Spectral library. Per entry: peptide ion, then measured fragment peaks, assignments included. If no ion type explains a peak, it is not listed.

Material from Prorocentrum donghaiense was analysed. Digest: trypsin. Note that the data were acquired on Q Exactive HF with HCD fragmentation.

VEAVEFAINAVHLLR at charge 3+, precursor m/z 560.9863
	m/z: 102.055; Int: 30 E immonium
	m/z: 110.071; Int: 4 H immonium
	m/z: 120.081; Int: 35 F immonium
	m/z: 143.118; Int: 44 internal AV-CO
	m/z: 157.133; Int: 14 internal AI-CO
	m/z: 171.113; Int: 26 internal AV
	m/z: 173.092; Int: 14 internal EA-CO
	m/z: 175.118; Int: 35 y1
	m/z: 185.128; Int: 6 internal AI
	m/z: 191.116; Int: 3 internal FA-CO
	m/z: 201.086; Int: 14 internal EA
	m/z: 201.123; Int: 85 a2
	m/z: 219.112; Int: 7 internal FA
	m/z: 227.173; Int: 4 internal LL
	m/z: 229.117; Int: 100 b2
	m/z: 249.122; Int: 7 internal EF-CO
	m/z: 277.117; Int: 6 internal EF
	m/z: 282.144; Int: 6 b3-H2O
	m/z: 288.202; Int: 27 y2
	m/z: 300.154; Int: 45 b3
	m/z: 348.153; Int: 7 internal EFA
	m/z: 401.284; Int: 4 y3
	m/z: 538.344; Int: 22 y4
	m/z: 637.412; Int: 13 y5
	m/z: 708.446; Int: 18 y6
	m/z: 822.487; Int: 46 y7
	m/z: 935.570; Int: 18 y8
	m/z: 1006.620; Int: 26 y9
	m/z: 1153.676; Int: 7 y10
	m/z: 1282.724; Int: 6 y11
Confidence: 0.99

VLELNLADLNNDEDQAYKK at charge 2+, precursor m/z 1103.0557
	m/z: 129.102; Int: 41 y1-H2O
	m/z: 130.086; Int: 5 y1-NH3
	m/z: 136.076; Int: 7 Y immonium
	m/z: 147.112; Int: 11 y1
	m/z: 185.164; Int: 72 a2
	m/z: 200.139; Int: 12 internal LN-CO
	m/z: 213.159; Int: 100 b2
	m/z: 215.140; Int: 7 internal LE-CO
	m/z: 225.124; Int: 9 internal LE-H2O
	m/z: 228.134; Int: 32 internal LN
	m/z: 243.133; Int: 30 internal LE
	m/z: 257.197; Int: 5 y2-H2O
	m/z: 275.207; Int: 20 y2
	m/z: 292.165; Int: 13 internal YK
	m/z: 299.170; Int: 7 internal NLA
	m/z: 339.165; Int: 19 internal ELN-H2O
	m/z: 341.217; Int: 13 internal LNL
	m/z: 342.202; Int: 90 b3
	m/z: 356.215; Int: 13 internal LEL
	m/z: 357.176; Int: 22 internal ELN
	m/z: 413.236; Int: 5 internal LADL
	m/z: 414.199; Int: 5 internal NLAD
	m/z: 427.292; Int: 7 a4
	m/z: 438.273; Int: 16 y3
	m/z: 455.284; Int: 13 b4
	m/z: 470.260; Int: 18 internal LELN
	m/z: 509.308; Int: 15 y4
	m/z: 552.302; Int: 24 b5-NH3
	m/z: 569.329; Int: 28 b5
	m/z: 620.344; Int: 10 y5-NH3
	m/z: 637.367; Int: 36 y5
	m/z: 665.383; Int: 7 b6-NH3
	m/z: 682.410; Int: 22 b6
	m/z: 752.396; Int: 13 y6
	m/z: 868.475; Int: 8 b8
	m/z: 881.432; Int: 18 y7
	m/z: 996.456; Int: 12 y8
	m/z: 1110.500; Int: 14 y9
	m/z: 1207.524; Int: 7 y10-NH3
	m/z: 1224.545; Int: 34 y10
	m/z: 1320.590; Int: 6 y11-NH3
	m/z: 1337.632; Int: 30 y11
	m/z: 1435.646; Int: 10 y12-NH3
	m/z: 1452.658; Int: 42 y12
	m/z: 1506.674; Int: 10 y13-NH3
	m/z: 1523.691; Int: 53 y13
	m/z: 1636.783; Int: 17 y14
	m/z: 1750.824; Int: 14 y15
Confidence: 0.99

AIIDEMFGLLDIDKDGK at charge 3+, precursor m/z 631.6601
	m/z: 102.055; Int: 3 E immonium
	m/z: 104.053; Int: 8 M immonium
	m/z: 120.081; Int: 9 F immonium
	m/z: 129.103; Int: 8 y1-H2O
	m/z: 130.086; Int: 2 y1-NH3
	m/z: 157.133; Int: 100 a2
	m/z: 185.128; Int: 31 b2
	m/z: 201.124; Int: 9 internal ID-CO
	m/z: 204.134; Int: 16 y2
	m/z: 205.097; Int: 2 internal FG
	m/z: 217.081; Int: 2 internal DE-CO
	m/z: 229.118; Int: 18 internal ID
	m/z: 244.129; Int: 3 internal DK
	m/z: 245.076; Int: 27 internal DE
	m/z: 261.092; Int: 2 internal EM
	m/z: 318.182; Int: 2 internal FGL
	m/z: 319.161; Int: 7 y3
	m/z: 342.202; Int: 2 internal IID
	m/z: 358.160; Int: 20 internal IDE
	m/z: 359.158; Int: 3 internal DKD
	m/z: 376.117; Int: 8 internal DEM
	m/z: 399.225; Int: 2 internal GLLD
	m/z: 447.255; Int: 4 y4
	m/z: 562.281; Int: 3 y5
	m/z: 675.367; Int: 10 y6
	m/z: 790.400; Int: 17 y7
	m/z: 903.474; Int: 15 y8
	m/z: 1073.580; Int: 18 y10
	m/z: 1220.649; Int: 9 y11
	m/z: 1595.759; Int: 2 y14
Confidence: 0.99

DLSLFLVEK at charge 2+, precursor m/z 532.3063
	m/z: 102.055; Int: 1 E immonium
	m/z: 120.081; Int: 12 F immonium
	m/z: 129.102; Int: 7 y1-H2O
	m/z: 130.086; Int: 5 y1-NH3
	m/z: 147.113; Int: 10 y1
	m/z: 201.123; Int: 100 a2
	m/z: 213.160; Int: 1 internal LV
	m/z: 229.118; Int: 13 b2
	m/z: 233.165; Int: 4 internal LF-CO
	m/z: 258.144; Int: 7 y2-H2O
	m/z: 261.159; Int: 10 internal LF
	m/z: 276.155; Int: 8 y2
	m/z: 298.139; Int: 6 b3-H2O
	m/z: 316.150; Int: 3 b3
	m/z: 348.191; Int: 14 internal SLF
	m/z: 360.228; Int: 1 internal FLV
	m/z: 374.242; Int: 2 internal LFL
	m/z: 375.223; Int: 9 y3
	m/z: 461.276; Int: 8 internal LSLF
	m/z: 488.308; Int: 6 y4
	m/z: 635.375; Int: 8 y5
	m/z: 748.455; Int: 3 y6
	m/z: 835.491; Int: 14 y7
Confidence: 0.99

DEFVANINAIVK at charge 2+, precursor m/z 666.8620
	m/z: 102.055; Int: 14 E immonium
	m/z: 120.081; Int: 100 F immonium
	m/z: 129.102; Int: 31 y1-H2O
	m/z: 130.086; Int: 14 y1-NH3
	m/z: 147.113; Int: 26 y1
	m/z: 217.081; Int: 33 a2
	m/z: 245.076; Int: 85 b2
	m/z: 246.181; Int: 8 y2
	m/z: 299.171; Int: 9 internal ANI
	m/z: 359.263; Int: 4 y3
	m/z: 392.144; Int: 27 b3
	m/z: 413.213; Int: 7 internal ANIN
	m/z: 544.344; Int: 7 y5
	m/z: 771.473; Int: 14 y7
	m/z: 842.507; Int: 39 y8
	m/z: 941.582; Int: 12 y9
Confidence: 0.99